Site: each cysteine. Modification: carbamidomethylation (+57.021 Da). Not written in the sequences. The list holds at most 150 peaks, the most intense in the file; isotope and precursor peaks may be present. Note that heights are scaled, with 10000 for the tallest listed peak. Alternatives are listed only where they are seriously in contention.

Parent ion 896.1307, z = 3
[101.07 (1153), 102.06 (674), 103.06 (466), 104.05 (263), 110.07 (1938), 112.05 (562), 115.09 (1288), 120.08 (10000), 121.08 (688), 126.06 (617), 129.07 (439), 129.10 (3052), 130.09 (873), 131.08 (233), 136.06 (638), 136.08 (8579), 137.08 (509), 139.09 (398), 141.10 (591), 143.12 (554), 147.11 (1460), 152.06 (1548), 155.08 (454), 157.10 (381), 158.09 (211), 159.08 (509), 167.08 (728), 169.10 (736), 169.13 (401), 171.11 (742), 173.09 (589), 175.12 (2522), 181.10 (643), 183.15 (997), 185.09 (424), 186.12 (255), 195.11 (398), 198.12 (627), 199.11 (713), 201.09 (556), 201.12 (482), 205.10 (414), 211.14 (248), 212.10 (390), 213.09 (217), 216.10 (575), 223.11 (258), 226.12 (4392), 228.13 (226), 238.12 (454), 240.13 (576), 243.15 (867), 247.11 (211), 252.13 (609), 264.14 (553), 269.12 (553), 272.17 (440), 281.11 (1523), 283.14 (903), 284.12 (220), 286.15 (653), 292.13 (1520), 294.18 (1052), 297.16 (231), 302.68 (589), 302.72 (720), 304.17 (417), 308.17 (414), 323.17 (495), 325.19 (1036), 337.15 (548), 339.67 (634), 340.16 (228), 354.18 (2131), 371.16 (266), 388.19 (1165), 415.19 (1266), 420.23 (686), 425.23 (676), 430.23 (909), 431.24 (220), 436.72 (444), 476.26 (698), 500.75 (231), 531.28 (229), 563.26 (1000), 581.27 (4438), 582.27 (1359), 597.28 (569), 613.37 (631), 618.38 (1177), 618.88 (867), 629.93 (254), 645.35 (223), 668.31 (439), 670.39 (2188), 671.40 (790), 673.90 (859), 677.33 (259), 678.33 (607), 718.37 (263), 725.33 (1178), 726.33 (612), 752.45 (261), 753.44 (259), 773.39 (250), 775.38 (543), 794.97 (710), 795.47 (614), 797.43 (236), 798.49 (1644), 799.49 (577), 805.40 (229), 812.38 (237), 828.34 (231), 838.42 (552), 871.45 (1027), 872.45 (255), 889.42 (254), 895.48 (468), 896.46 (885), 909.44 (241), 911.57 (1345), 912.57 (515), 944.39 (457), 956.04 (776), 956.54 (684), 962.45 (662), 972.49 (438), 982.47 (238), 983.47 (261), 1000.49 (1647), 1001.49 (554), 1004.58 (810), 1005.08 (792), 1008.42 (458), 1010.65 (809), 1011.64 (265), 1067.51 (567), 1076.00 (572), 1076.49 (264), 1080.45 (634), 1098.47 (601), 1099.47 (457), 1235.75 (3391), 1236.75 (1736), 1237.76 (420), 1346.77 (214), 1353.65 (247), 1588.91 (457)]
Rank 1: EREPS[Phospho]PPPQPQQPQVIKGPVIER 99%
Formula: C115H189N34O38P; Calculated mass: 2685.3640 Da; Matched intensity: 37%; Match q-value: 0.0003; Order not shown by the fragments: E1-R2, P4-S5, P7-Q9, P10-Q12, P13-Q14, P19-I21
What each peak is: 175.12 y_1, 304.17 y_2, 613.37 y_5, 670.39 y_6, 798.49 y_7, 911.57 y_8, 1010.65 y_9, 1235.75 y_11, 618.38 y_11(2+), 1588.91 y_14, 794.97 y_14(2+), 956.04 y_17(2+), 1004.58 y_18(2+), 286.15 b_2, 415.19 b_3, 1098.47 b_9, 158.09 y_1-NH3, 1346.77 y_12-NH3, 673.90 y_12-NH3(2+), 269.12 b_2-NH3, 581.27 b_5-H3PO4, 678.33 b_6-H3PO4, 339.67 b_6-H3PO4(2+), 775.38 b_7-H3PO4, 388.19 b_7-H3PO4(2+), 436.72 b_8-H3PO4(2+), 1000.49 b_9-H3PO4, 1080.45 b_9-H2O, 500.75 b_9-H3PO4(2+), 1353.65 b_12-H3PO4, 677.33 b_12-H3PO4(2+), 102.06 a_1, 323.17 internal PPQ, 325.19 internal PQV, 354.18 internal QPQ, 420.23 internal PPPQ, 101.07 Q immonium, 582.27 b_5-H3PO4 isotope, 618.88 y_11(2+) isotope, 671.40 y_6 isotope, 795.47 y_14(2+) isotope, 799.49 y_7 isotope, 912.57 y_8 isotope, 956.54 y_17(2+) isotope, 1001.49 b_9-H3PO4 isotope, 1005.08 y_18(2+) isotope, 1099.47 b_9 isotope, 1236.75 y_11 isotope, 1237.76 y_11 2nd isotope

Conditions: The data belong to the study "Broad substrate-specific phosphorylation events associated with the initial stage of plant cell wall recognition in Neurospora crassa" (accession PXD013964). The analysed material came from Neurospora crassa. Recorded for this sample: strain: FGSC 2489; genotype: wild type; medium: Vogel's salts, pre-grown on 2% sucrose; treatment: D-glucose; dose: 2 mM; time: 2 minute; extract: IMAC phosphopeptide enrichment. Enzyme used for proteolysis: trypsin. The instrument was Q Exactive.